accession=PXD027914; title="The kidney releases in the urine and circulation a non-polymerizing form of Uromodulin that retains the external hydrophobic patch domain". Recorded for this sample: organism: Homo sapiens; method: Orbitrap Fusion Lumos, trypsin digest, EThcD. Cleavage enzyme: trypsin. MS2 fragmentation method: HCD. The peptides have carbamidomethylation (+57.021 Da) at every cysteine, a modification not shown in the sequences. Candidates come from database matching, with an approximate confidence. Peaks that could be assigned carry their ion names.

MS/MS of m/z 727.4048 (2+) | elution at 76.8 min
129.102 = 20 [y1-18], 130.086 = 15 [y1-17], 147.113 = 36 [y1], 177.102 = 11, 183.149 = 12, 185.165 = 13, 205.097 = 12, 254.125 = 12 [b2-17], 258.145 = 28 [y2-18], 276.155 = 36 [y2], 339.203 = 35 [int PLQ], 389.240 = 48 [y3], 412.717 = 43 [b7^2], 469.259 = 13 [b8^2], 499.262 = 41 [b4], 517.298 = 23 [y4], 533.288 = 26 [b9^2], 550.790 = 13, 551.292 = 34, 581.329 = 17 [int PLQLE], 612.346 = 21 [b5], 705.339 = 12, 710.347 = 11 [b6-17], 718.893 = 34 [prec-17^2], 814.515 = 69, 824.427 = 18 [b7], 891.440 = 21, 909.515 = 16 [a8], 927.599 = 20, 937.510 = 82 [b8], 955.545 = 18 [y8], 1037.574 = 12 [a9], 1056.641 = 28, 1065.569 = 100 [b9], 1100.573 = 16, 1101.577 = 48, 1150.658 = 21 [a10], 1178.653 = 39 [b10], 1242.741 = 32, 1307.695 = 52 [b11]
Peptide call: NRLDIDPLQLEK (confidence 0.50) / NRIDIDPLQLEK (confidence 0.50)
The sequence fits with Ile and with Leu.
Observed mass: 1452.795 Da